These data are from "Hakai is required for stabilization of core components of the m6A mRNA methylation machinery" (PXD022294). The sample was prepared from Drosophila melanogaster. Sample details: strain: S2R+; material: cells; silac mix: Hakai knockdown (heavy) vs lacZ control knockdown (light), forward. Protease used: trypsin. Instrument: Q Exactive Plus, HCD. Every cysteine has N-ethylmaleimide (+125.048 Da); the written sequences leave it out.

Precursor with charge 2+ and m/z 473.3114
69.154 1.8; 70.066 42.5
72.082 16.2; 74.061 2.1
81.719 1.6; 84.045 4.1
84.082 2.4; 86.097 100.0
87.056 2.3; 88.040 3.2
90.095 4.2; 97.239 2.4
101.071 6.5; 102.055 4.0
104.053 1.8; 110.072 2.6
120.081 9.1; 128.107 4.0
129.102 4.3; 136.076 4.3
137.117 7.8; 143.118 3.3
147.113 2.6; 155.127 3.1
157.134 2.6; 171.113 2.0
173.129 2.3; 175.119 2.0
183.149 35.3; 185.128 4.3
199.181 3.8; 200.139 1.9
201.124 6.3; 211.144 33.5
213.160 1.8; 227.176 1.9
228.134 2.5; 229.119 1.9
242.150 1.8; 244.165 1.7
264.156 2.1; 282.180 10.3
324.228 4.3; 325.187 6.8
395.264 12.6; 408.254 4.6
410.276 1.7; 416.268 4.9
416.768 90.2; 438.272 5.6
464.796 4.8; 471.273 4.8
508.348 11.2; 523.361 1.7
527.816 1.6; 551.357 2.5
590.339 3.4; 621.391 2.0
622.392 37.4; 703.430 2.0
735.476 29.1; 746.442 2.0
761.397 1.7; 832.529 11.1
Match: LPLNILPR[Label:13C(6)15N(4)]
Reliability: near certain
Modifications: a heavy SILAC label on R8; Formula: C38[13C]6H78N8[15N]4O10; Explained intensity: 77%; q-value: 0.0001; Protein match: glycerol kinase (Dmel\CG8298, Q7JY99); Order not fixed by the main ion series: none
What each peak is: y1 (185.128); y2 (282.180); y3 (395.264); y4 (508.348); y5 (622.392); y6 (735.476); y7 (832.529); y7++ (416.768); b2 (211.144); b3 (324.228); b4 (438.272); b5 (551.357); y7-NH3++ (408.254); a2 (183.149); a4 (410.276); a5 (523.361); parent-NH3++ (464.796); int. IL-CO (199.181); int. LN-CO (200.139); int. IL (227.176); int. LN (228.134); int. PLN (325.187); imm(P) (70.066); imm(L/I) (86.097); imm(N) (87.056)